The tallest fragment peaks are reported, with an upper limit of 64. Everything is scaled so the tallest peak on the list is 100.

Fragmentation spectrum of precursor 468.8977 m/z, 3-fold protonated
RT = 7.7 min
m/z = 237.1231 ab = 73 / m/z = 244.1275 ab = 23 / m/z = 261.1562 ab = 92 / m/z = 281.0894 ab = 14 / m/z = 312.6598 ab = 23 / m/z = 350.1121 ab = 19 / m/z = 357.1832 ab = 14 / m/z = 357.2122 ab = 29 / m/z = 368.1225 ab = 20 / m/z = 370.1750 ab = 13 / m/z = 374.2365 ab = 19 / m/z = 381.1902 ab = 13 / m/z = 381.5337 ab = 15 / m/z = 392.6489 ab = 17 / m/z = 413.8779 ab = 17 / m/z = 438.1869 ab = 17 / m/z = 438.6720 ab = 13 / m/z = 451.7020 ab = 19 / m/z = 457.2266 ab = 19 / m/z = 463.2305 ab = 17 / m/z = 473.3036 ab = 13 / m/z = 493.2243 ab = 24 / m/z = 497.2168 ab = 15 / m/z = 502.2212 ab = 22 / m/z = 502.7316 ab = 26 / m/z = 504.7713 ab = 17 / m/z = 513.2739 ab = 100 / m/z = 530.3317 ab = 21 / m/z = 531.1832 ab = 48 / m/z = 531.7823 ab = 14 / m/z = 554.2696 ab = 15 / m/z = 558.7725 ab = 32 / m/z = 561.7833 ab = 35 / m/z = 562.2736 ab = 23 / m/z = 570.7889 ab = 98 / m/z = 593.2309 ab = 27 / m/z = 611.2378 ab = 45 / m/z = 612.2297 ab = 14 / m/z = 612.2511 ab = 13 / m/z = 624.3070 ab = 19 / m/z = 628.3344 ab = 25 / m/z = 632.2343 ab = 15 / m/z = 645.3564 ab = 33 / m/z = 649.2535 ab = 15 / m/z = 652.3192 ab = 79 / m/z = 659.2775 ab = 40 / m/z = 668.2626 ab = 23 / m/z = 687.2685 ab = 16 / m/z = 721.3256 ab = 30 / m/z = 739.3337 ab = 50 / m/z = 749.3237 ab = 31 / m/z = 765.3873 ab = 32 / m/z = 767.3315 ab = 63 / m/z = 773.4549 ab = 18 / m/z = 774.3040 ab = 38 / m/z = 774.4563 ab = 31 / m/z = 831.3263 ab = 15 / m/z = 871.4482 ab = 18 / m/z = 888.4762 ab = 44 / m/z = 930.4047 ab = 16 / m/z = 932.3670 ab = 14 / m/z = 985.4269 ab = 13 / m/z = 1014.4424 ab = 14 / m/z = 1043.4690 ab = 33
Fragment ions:
261.1562,y2+
374.2365,y3+
473.3036,y4+
530.3317,y5+
645.3564,y6+
773.4549,y7+
888.4762,y8+
513.2739,y9++
570.7889,y10++
652.3192,y11++
632.2343,b5+
438.1869,b7++
932.3670,b8+
244.1275,y2-NH3+
357.2122,y3-NH3+
628.3344,y6-NH3+
871.4482,y8-NH3+
561.7833,y10-H2O++
562.2736,y10-NH3++
237.1231,a2+
368.1225,internal DHD
381.1902,internal HDK
531.1832,internal YDHD
Interpretation: TYDHDKDGVINK
Confidence: confident
Formula: C60H93N17O22; Calculated monoisotopic mass: 1403.6681 Da; Mass error: +2.2 ppm; Matched intensity: 48%; Bond coverage: 10 of 11; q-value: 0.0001; Stretches of unproven order: N11-K12

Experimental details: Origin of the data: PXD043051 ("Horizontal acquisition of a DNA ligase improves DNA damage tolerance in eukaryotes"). This sample is of Adineta vaga origin. Recorded for this sample: material: whole animal soluble protein extract. Protease for the digest: trypsin. For these measurements the instrument was timsTOF Pro.